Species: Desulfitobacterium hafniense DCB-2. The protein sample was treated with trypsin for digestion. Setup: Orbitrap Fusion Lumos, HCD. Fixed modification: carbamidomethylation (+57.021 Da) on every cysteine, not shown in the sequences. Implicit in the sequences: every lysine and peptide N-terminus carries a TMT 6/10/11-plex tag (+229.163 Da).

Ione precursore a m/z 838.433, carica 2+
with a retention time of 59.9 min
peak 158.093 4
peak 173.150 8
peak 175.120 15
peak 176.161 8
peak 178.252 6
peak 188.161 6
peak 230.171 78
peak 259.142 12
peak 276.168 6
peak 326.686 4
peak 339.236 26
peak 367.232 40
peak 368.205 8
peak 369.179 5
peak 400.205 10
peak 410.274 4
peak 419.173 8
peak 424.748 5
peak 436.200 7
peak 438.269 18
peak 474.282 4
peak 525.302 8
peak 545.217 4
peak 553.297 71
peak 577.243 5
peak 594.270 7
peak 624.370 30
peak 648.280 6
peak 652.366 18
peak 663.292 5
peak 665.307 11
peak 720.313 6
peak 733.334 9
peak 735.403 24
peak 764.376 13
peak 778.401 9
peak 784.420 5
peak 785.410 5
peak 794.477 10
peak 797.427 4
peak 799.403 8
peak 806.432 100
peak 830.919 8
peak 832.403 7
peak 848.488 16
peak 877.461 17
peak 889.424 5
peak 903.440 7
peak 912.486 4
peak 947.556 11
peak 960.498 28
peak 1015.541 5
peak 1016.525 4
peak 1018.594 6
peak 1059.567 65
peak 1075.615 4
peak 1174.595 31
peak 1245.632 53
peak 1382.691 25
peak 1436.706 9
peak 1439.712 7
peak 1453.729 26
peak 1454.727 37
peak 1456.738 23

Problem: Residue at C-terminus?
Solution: Residue: arginine (R).

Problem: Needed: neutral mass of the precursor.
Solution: Subtract 1.00728 from the m/z and multiply the result by 2: 1674.851 Da.

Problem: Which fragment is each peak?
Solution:
mz,ion
175.120,y1 +R
276.168,y2 +T
436.200,y3 +C
594.270,y5 +GT
665.307,y6 +A
764.376,y7 +V
877.461,y8 +I
367.232,b1 +H
438.269,b2 +A
553.297,b3 +D
652.366,b4 +V
799.403,b5 +M[Oxidation]
912.486,b6 +I
158.093,y1-NH3
259.142,y2-NH3
419.173,y3-NH3
577.243,y5-NH3
648.280,y6-NH3
960.498,y9-CH4SO
1059.567,y10-CH4SO
1174.595,y11-CH4SO
1245.632,y12-CH4SO
735.403,b5-CH4SO
848.488,b6-CH4SO
947.556,b7-CH4SO
1018.594,b8-CH4SO
1075.615,b9-CH4SO
1382.691,b11-H2O
339.236,a1
410.274,a2
525.302,a3
624.370,a4
806.432,parent-CH4SO(2+)
230.171,cleaved tag

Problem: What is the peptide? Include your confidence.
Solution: HADVM[Oxidation]IVAGTCTR (prob. 0.99)

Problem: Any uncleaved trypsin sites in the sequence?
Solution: No site was missed.

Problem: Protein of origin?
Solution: NADH-quinone oxidoreductase subunit B (nuoB, B8FRK6), residues 75 to 87.

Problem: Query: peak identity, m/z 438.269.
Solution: The signal at m/z 438.269 corresponds to b2, namely the first 2 residues (HA), charge 1+.